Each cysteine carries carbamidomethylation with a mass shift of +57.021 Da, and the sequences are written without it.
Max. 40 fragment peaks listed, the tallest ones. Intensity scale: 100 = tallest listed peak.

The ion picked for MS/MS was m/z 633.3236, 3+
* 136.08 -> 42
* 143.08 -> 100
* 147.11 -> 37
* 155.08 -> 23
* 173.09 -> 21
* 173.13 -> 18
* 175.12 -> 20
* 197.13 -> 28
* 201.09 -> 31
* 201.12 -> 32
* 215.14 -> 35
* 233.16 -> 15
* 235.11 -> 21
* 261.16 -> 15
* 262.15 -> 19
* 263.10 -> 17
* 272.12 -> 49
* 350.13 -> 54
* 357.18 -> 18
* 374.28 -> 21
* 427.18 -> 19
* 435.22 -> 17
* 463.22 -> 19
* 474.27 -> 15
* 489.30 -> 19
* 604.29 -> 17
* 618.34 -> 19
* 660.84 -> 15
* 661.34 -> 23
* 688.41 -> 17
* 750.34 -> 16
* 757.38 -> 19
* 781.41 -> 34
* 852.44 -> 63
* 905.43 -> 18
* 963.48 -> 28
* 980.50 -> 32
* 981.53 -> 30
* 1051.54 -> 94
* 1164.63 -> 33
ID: AAELSDFLAQAYEDKVK 0.99
PTMs: none; Monoisotopic mass: 1896.9469 Da; Precursor error: +1.1 ppm; Precursor neutral mass: 1896.949 Da; Order taken from the database: S5-F7, K15-V16
Fragment ions: y(1) at 147.11, y(3) at 374.28, y(4) at 489.30, y(5) at 618.34, y(6) at 781.41, y(7) at 852.44, y(8) at 980.50, y(9) at 1051.54, y(10) at 1164.63, y(13)^2+ at 757.38, b(2) at 143.08, b(3) at 272.12, y(8)-NH3 at 963.48, int(AE-CO) at 173.09, int(LS-CO) at 173.13, int(AE) at 201.09, int(LS) at 201.12, int(FL-CO) at 233.16, int(AY) at 235.11, int(FL) at 261.16, int(DF) at 263.10, int(SDF) at 350.13, int(LSDF) at 463.22, imm. Y at 136.08

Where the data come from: The specimen is from Phaeodactylum tricornutum. Recorded for this sample: material: cells. Digestion of the proteins employed trypsin. MS used: Q Exactive Plus.